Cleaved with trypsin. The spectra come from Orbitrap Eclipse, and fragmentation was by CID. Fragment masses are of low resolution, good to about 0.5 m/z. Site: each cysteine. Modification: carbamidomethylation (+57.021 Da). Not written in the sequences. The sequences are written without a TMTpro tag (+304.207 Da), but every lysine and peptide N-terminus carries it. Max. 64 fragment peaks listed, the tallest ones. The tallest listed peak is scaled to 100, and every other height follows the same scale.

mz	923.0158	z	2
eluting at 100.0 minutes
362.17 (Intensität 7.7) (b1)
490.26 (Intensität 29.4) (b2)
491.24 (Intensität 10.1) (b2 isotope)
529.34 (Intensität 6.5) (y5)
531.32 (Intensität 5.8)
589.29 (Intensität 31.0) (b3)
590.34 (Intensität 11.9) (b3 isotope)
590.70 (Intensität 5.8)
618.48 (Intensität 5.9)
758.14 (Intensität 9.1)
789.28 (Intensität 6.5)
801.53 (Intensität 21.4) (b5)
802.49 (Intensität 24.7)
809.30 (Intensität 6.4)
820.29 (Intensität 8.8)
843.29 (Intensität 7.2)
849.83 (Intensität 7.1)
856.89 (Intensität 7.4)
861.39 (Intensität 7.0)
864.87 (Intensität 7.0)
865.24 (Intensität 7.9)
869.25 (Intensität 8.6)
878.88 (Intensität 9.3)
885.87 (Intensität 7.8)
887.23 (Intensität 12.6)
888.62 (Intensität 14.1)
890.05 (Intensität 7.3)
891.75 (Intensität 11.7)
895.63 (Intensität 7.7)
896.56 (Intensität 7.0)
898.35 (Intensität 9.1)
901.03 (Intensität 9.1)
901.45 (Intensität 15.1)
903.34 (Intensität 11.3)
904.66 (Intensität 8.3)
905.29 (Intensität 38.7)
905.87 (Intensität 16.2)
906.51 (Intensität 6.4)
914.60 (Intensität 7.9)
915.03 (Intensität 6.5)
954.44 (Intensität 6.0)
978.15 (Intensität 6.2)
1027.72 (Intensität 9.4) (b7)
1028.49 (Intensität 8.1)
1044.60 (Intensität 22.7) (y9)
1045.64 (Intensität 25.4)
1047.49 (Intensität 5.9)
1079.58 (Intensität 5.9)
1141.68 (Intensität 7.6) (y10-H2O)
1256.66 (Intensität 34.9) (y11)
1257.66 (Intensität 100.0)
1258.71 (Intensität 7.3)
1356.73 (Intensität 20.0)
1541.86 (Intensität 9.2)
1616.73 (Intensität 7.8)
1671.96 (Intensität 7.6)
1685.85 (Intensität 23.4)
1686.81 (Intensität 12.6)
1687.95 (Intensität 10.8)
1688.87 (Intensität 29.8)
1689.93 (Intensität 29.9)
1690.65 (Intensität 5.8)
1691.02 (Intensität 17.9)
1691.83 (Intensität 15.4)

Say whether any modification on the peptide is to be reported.
None to report.

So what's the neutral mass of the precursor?
1844.017 Da, found by subtracting 1.00728 from the m/z and multiplying the difference by 2.

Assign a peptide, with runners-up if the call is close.
GQVPDLICEVLAAR (99%)